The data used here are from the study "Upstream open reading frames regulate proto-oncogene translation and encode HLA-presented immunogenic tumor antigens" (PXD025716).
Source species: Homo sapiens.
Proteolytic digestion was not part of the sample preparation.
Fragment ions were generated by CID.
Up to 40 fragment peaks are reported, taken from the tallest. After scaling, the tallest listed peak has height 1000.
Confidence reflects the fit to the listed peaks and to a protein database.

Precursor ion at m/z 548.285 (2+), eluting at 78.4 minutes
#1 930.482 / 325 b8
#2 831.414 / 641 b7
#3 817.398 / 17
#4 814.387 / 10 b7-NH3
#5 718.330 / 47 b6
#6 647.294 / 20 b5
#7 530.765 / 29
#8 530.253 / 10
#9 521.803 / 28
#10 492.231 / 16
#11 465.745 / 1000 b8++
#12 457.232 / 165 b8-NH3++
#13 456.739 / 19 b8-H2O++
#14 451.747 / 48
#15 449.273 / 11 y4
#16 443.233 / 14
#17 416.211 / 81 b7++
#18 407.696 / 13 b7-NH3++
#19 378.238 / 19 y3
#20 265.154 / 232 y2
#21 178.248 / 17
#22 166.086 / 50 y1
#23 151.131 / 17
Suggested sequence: THFNFAIVF
Chance of being right: 0.99
Modifications: none | Chemical formula: C55H74N12O12 | Intensity explained: 93% | Bond coverage: 4 of 8 | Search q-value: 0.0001